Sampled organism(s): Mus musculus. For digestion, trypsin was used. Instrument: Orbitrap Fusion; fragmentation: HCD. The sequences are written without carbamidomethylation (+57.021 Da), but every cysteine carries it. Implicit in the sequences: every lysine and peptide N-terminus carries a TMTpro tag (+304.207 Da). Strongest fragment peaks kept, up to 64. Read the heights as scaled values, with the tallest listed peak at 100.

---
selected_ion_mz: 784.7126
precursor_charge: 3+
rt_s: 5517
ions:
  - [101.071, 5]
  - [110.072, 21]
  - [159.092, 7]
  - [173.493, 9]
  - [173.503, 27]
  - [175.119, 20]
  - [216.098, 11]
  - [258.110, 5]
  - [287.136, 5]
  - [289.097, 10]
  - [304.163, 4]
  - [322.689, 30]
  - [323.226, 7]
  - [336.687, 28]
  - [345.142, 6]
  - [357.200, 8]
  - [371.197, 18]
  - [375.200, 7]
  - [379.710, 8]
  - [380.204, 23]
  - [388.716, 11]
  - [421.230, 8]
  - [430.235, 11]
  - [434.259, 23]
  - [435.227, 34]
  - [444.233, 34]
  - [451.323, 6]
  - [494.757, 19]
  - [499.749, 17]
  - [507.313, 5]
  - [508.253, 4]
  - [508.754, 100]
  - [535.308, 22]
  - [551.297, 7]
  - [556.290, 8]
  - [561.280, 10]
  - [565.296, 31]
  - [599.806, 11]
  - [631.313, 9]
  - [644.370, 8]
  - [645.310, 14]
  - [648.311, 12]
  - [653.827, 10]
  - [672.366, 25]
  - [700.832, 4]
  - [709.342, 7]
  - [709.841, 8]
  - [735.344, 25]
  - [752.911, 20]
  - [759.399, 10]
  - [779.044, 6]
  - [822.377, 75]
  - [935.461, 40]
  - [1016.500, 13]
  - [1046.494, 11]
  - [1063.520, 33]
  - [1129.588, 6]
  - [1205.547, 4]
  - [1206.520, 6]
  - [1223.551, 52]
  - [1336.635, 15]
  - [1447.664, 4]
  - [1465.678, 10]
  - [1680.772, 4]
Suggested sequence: ETHSQELCQLSSSWAER
ID confidence: 0.99
Modified residues: only the fixed ones
Formula: C92[13C]7H155N27[15N]2O35S
Calculated monoisotopic mass: 2351.1137 Da
Precursor mass error: +1.0 ppm
Matched intensity: 81%
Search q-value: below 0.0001
From protein: Kinesin-like protein KIF11 (Kif11, Q6P9P6)
Position in protein: 715-731
Observed mass: 2351.116 Da
Peak labels: 175.119 -> y1, 304.163 -> y2, 375.200 -> y3, 561.280 -> y4, 648.311 -> y5, 735.344 -> y6, 822.377 -> y7, 935.461 -> y8, 1063.520 -> y9, 1223.551 -> y10, 1336.635 -> y11, 1465.678 -> y12, 1680.772 -> y14, 434.259 -> b1, 535.308 -> b2, 672.366 -> b3, 336.687 -> b3^2+, 759.399 -> b4, 380.204 -> b4^2+, 444.233 -> b5^2+, 1016.500 -> b6, 508.754 -> b6^2+, 1129.588 -> b7, 565.296 -> b7^2+, 645.310 -> b8^2+, 709.342 -> b9^2+, 287.136 -> y2-NH3, 1046.494 -> y9-NH3, 1205.547 -> y10-H2O, 1206.520 -> y10-NH3, 1447.664 -> y12-H2O, 371.197 -> b4-H2O^2+, 435.227 -> b5-H2O^2+, 499.749 -> b6-H2O^2+, 556.290 -> b7-H2O^2+, 700.832 -> b9-NH3^2+, 507.313 -> a2, 644.370 -> a3, 779.044 -> precursor-NH3^3+, 216.098 -> int. SQ, 258.110 -> int. QE, 289.097 -> int. CQ, 345.142 -> int. SQE, 101.071 -> imm Q, 110.072 -> imm H, 159.092 -> imm W, 709.841 -> b9^2+ isotope